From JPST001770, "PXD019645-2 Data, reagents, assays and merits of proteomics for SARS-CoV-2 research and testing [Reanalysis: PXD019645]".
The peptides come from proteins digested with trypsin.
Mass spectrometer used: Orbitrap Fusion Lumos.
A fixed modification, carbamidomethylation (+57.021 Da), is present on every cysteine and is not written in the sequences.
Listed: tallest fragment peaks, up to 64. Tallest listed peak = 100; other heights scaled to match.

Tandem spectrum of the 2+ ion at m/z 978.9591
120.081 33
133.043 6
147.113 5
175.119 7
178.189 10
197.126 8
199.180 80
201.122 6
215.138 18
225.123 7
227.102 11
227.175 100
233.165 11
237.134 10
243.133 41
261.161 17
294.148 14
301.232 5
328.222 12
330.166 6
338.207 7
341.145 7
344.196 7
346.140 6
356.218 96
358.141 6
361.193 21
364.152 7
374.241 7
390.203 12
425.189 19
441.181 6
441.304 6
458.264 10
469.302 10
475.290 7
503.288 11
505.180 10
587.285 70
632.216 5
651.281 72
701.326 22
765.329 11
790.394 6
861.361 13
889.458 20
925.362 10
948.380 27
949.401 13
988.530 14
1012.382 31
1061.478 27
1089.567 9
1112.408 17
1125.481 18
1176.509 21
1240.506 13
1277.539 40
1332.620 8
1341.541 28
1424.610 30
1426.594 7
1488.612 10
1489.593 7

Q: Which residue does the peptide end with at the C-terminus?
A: Lysine [K].

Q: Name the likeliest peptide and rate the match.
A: LLELFTDLSCNPEMM[+15.9949]K (prob. 95%)

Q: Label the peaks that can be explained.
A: y1 +K (147.113), y2 +M[+15.9949] (294.148), y3 +M (425.189), y5 +PE (651.281), y6 +N (765.329), y7 +C (925.362), y8 +S (1012.382), y9 +L (1125.481), y10 +D (1240.506), y11 +T (1341.541), y12 +F (1488.612), b2 +LL (227.175), b3 +E (356.218), b4 +L (469.302), y3-CH4SO (361.193), y5-CH4SO (587.285), y6-CH4SO (701.326), y7-CH4SO (861.361), y9-CH4SO (1061.478), y10-CH4SO (1176.509), y12-CH4SO (1424.610), b3-H2O (338.207), a2 (199.180), a3 (328.222), a4 (441.304), internal LS (201.122), internal LE-CO (215.138), internal LE-H2O (225.123), internal PE (227.102), internal LF-CO (233.165), internal LE (243.133), internal LF (261.161), internal TDL (330.166), internal NPE (341.145), internal FTD-H2O (346.140), internal PEM (358.141), internal FTD (364.152), internal ELF (390.203), internal LELF (503.288), internal PEMM[+15.9949] (505.180), immonium F (120.081), immonium C(cam) (133.043)

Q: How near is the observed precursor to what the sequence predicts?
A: Calculated m/z 978.9594 implies an error of -0.3 ppm.

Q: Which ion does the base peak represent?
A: m/z 227.175 is due to b2, that is, the first 2 residues (LL), charge 1+.

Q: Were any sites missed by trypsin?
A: Count: 0.

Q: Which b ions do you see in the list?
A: b2, b3 and b4.